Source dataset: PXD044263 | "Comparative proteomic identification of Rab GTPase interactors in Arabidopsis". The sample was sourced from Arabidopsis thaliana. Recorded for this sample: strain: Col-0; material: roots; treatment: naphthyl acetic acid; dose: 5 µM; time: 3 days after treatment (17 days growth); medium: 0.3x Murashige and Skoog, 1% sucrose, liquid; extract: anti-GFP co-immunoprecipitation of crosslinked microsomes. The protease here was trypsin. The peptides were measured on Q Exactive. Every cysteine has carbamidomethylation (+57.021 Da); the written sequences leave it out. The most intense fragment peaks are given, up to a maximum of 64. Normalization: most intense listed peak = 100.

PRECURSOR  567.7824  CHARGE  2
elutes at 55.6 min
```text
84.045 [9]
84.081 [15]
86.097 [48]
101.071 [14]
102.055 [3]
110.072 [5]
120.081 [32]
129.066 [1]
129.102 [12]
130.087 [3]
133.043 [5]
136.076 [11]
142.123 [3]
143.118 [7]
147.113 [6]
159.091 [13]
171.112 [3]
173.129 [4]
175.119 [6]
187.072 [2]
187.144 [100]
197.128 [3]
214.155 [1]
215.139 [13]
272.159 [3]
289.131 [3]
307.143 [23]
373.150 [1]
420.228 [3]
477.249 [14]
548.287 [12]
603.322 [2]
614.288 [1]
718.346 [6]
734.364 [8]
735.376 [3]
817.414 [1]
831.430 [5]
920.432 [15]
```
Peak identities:
84.045,imm E-H2O
84.081,imm K-NH3
86.097,imm L/I
101.071,AG-CO internal
102.055,imm E
129.066,AG internal
129.102,y1-H2O
130.087,y1-NH3
133.043,imm C(cam)
143.118,LG-CO internal
147.113,y1
159.091,imm W
171.112,LG internal
187.072,GE internal
187.144,a2
197.128,b2-H2O
215.139,b2
272.159,b3
289.131,y2-H2O
307.143,y2
373.150,GEW internal
420.228,y3
477.249,y4
548.287,y5
734.364,y6
920.432,y8
Candidates:
  TLGEWAGLCK, probability 99%
Mods: only the fixed ones
Elemental formula: C50H79N13O15S
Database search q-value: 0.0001